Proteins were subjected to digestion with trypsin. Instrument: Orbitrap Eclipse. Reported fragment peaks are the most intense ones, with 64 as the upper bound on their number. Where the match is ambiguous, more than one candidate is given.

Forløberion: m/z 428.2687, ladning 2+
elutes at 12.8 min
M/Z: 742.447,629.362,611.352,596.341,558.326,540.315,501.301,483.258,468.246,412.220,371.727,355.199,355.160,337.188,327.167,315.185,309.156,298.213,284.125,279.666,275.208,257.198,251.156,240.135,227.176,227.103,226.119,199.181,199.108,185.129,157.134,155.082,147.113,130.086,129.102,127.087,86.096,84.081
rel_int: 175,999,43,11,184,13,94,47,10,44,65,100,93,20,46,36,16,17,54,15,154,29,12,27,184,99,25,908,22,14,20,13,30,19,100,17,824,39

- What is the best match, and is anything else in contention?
  IIAGPEKK
Match confidence: 99%
Next best: nothing close

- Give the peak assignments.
  y1 147.113
y2 275.208
y4 501.301
y4^2+ 251.156
y5 558.326
y5^2+ 279.666
y6 629.362
y6^2+ 315.185
y7 742.447
y7^2+ 371.727
b2 227.176
b3 298.213
y1-H2O 129.102
y1-NH3 130.086
y2-H2O 257.198
y5-H2O 540.315
y6-H2O 611.352
a2 199.181
internal GP-CO 127.087
internal GP 155.082
internal IA-CO 157.134
internal IA 185.129
internal PE-CO 199.108
internal AGP 226.119
internal PE 227.103
internal GPE 284.125
internal PEK-H2O 337.188
internal AGPE 355.160
internal PEK 355.199
internal GPEK 412.220
immonium K-NH3 84.081
immonium L/I 86.096

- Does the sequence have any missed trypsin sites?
  Yes, 1; the enzyme did not cut after K7.

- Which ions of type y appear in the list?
  y1, y2, y4, y5, y6 and y7.

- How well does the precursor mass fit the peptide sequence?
  Referenced to the computed m/z of 428.2686, the error is +0.3 ppm.